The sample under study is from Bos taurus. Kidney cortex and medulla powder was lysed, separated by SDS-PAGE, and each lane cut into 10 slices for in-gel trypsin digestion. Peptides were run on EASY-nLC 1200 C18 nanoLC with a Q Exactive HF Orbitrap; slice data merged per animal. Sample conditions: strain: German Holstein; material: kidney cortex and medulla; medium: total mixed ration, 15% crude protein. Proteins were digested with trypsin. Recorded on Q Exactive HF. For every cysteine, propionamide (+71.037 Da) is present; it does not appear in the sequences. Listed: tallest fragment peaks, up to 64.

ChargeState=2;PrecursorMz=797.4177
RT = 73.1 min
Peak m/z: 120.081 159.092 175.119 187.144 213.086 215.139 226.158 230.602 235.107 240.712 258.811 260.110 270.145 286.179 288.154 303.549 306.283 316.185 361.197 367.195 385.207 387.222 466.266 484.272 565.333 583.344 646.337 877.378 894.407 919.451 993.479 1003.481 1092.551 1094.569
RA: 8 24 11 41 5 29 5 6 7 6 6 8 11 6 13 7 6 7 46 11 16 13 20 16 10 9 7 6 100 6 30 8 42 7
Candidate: TITSVVVPTGYDWR
P(correct): 0.99
Modified residues: none
Explained intensity: 75%
Protein: Alanine--glyoxylate aminotransferase (AGXT, A7MBF1)
Residues: 342-355
Organism: Bos taurus
Neutral mass: 1592.821 Da
Peptide ends: one end was not made by the enzyme
Ions assigned:
159.09  imm W
175.12  y(1)
187.14  a(2)
215.14  b(2)
270.15  internal-TSV-H2O
288.15  internal-TSV
316.19  b(3)
361.20  y(2)
385.21  b(4)-H2O
387.22  internal-TSVV
484.27  b(5)-H2O
583.34  b(6)-H2O
877.38  y(7)-NH3
894.41  y(7)
993.48  y(8)
1092.55  y(9)